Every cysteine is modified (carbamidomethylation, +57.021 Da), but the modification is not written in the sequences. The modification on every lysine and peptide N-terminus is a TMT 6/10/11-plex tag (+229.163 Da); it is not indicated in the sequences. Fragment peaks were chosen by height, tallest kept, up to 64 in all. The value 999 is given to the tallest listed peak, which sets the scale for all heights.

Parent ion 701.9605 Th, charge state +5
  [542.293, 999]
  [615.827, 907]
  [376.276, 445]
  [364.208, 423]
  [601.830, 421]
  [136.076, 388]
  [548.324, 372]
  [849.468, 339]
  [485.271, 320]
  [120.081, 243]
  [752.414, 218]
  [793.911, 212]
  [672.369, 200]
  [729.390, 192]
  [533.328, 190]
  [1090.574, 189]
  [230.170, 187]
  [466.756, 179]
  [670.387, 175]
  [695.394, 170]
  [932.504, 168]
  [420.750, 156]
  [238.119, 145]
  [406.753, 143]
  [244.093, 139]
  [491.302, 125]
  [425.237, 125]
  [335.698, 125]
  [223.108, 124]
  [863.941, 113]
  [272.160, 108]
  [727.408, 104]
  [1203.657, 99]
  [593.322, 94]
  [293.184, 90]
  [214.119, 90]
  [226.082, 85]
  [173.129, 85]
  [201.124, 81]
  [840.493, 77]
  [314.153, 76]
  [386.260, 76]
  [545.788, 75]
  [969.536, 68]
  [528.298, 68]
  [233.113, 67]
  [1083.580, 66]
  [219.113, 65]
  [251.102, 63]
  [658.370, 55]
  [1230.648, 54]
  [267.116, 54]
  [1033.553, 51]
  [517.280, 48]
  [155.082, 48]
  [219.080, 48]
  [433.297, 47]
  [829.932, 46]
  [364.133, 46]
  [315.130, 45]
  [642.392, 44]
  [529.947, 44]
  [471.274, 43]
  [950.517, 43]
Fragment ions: 120.081 is immonium F | 136.076 is immonium Y | 155.082 is internal PG | 173.129 is internal SI-CO | 201.124 is internal SI | 219.080 is internal MS | 223.108 is internal SY-CO | 226.082 is internal EN-H2O | 230.170 is tag ion | 244.093 is internal EN | 251.102 is internal SY | 315.130 is internal NEA | 335.698 is b4²⁺ | 364.208 is b5²⁺ | 376.276 is y1 | 386.260 is b2 | 420.750 is b6²⁺ | 425.237 is y6²⁺ | 466.756 is y7-H2O²⁺ | 485.271 is b7²⁺ | 491.302 is y2 | 533.328 is b3 | 542.293 is b8²⁺ | 548.324 is y3 | 615.827 is b9²⁺ | 642.392 is a4 | 670.387 is b4 | 672.369 is b10²⁺ | 695.394 is y4 | 727.408 is b5 | 729.390 is b11²⁺ | 752.414 is y5 | 793.911 is b12²⁺ | 840.493 is b6 | 849.468 is y6 | 863.941 is b14-H2O²⁺ | 932.504 is y7-H2O | 950.517 is y7 | 969.536 is b7 | 1033.553 is y8-CH4SO | 1083.580 is b8 | 1090.574 is y9-CH4SO | 1203.657 is y10-CH4SO | 1230.648 is b9
Proposed peptide: GVFHGIENFINEASYMSILGM(+15.99)TPGFGDK
Probability correct: 0.50
Lower-ranked matches: GVFHGIENFINEASYM(+15.99)SILGMTPGFGDK, probability 0.40
Positional isomers that this scan does not fully resolve.
Source protein: Glutamate dehydrogenase 1, mitochondrial (GLUD1, P00367)
Taxon: Homo sapiens
Measured neutral mass: 3504.766 Da

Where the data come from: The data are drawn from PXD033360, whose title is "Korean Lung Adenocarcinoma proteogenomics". The sample was sourced from Homo sapiens. Experimental condition: material: lung tissue; clinical group: never-smoker lung adenocarcinoma without EGFR or ALK alteration; extract: tryptic peptides, high-pH reversed-phase fraction, global proteome; fraction: 22. Protease for the digest: trypsin. The peptide ions were fragmented by HCD; the mass spectrometer was Q Exactive.